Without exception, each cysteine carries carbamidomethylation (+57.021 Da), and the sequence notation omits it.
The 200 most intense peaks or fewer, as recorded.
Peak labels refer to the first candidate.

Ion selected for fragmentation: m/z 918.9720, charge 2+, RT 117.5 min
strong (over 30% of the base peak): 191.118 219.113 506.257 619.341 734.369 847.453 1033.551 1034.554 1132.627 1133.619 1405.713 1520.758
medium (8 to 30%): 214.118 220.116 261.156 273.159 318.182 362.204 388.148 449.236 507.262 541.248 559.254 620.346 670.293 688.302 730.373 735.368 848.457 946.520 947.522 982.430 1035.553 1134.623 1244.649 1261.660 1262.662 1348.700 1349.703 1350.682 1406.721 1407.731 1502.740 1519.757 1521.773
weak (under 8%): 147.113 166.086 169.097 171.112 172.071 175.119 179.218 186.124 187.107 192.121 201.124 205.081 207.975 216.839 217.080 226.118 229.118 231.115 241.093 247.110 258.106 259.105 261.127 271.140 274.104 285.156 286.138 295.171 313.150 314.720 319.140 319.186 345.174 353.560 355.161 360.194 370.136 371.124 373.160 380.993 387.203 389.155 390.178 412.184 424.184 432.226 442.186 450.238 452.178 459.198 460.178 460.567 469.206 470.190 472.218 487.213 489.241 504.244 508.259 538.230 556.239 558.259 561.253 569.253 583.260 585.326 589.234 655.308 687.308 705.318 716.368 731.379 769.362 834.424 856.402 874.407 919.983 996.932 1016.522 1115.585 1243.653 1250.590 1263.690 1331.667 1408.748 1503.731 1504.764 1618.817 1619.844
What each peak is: y1 +K 147.113; y2 +N 261.156; y3 +T 362.204; y4 +S 449.236; y5 +G 506.257; y6 +L 619.341; y7 +D 734.369; y8 +I 847.453; y9 +V 946.520; y10 +S 1033.551; y11 +V 1132.627; y12 +E 1261.660; y13 +S 1348.700; y14 +G 1405.713; y15 +N 1519.757; y16 +V 1618.817; b2 +FA 219.113; b3 +V 318.182; b4 +N 432.226; b5 +G 489.241; b7 +SE 705.318; b13 1331.667; y3-NH3 345.174; y10-NH3 1016.522; y11-NH3 1115.585; y12-H2O 1243.653; y12-NH3 1244.649; y15-NH3 1502.740; b5-NH3 472.218; b6-H2O 558.259; b6-NH3 559.254; b7-H2O 687.308; b7-NH3 688.302; a2 191.118; VS-H2O internal 169.097; AV internal 171.112; NG internal 172.071; VN-CO internal 186.124; VS internal 187.107; EV-CO internal 201.124; VN internal 214.118; SE internal 217.080; EV internal 229.118; NGS-H2O internal 241.093; NGS internal 259.105; VNG internal 271.140; GSE internal 274.104; AVN internal 285.156; DLG internal 286.138; NGSE internal 388.148; a2 isotope 192.121; b2 isotope 220.116; b3 isotope 319.186; y4 isotope 450.238; y5 isotope 507.262; y6 isotope 620.346; y7 isotope 735.368; y8 isotope 848.457; y9 isotope 947.522; y10 isotope 1034.554; y10 2nd isotope 1035.553; y12 isotope 1262.662; y13 isotope 1349.703; y14 isotope 1406.721; y14 2nd isotope 1407.731; y15-NH3 isotope 1503.731; y15 isotope 1520.758; y15 2nd isotope 1521.773
Call: FAVNGSEVSVIDLGSTNK
Estimated confidence: firm, 99%
PTMs: none
Molecular formula: C79H129N21O29
Calculated mass: 1835.9265 Da
Precursor error: +1.6 ppm
Explained intensity: 81%
Order not shown by the fragments: F1-A2

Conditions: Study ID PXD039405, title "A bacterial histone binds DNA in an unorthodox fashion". The sample: organism: Bdellovibrio bacteriovorus; material: cells; extract: whole cell extract; method: Q Exactive, HCD, 120 min gradient. Protease: trypsin. The fragments were produced by HCD.